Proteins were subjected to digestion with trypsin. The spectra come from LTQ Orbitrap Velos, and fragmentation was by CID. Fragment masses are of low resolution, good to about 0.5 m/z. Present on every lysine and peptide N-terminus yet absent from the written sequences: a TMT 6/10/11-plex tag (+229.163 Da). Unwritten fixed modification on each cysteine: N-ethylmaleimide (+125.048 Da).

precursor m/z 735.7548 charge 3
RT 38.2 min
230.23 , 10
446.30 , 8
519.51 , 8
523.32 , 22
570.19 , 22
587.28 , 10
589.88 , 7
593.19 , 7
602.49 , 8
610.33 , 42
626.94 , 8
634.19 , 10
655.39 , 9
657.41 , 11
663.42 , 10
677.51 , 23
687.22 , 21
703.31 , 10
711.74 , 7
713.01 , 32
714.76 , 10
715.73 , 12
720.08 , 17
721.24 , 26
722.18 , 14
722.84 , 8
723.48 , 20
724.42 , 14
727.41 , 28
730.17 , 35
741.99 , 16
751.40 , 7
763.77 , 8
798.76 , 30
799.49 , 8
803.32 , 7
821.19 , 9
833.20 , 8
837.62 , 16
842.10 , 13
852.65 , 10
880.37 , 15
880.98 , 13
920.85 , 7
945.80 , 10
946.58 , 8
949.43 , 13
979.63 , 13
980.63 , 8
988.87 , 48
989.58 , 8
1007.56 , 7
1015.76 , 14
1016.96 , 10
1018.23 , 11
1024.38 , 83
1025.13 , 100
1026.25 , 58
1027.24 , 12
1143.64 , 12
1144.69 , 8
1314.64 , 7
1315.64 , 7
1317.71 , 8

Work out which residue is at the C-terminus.
Lysine, K.

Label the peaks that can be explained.
ion	m/z
y2	523.32
y3	610.33
y4	723.48
y5	852.65
y8^2+	713.01
y11^2+	880.37
b2	446.30
b4	634.19
b6^2+	570.19
b7^2+	626.94
b8^2+	677.51
b9^2+	741.99
b10^2+	798.76
b11^2+	842.10
y3-17	593.19
precursor-18^3+	730.17

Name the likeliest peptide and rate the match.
{"SESTFKNTEISFK": "99%"}

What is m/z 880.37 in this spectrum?
The annotation at m/z 880.37 is y11^2+, which stands for the last 11 residues (STFKNTEISFK), charge 2+.

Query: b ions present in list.
b2, b4, b6, b7, b8, b9, b10 and b11.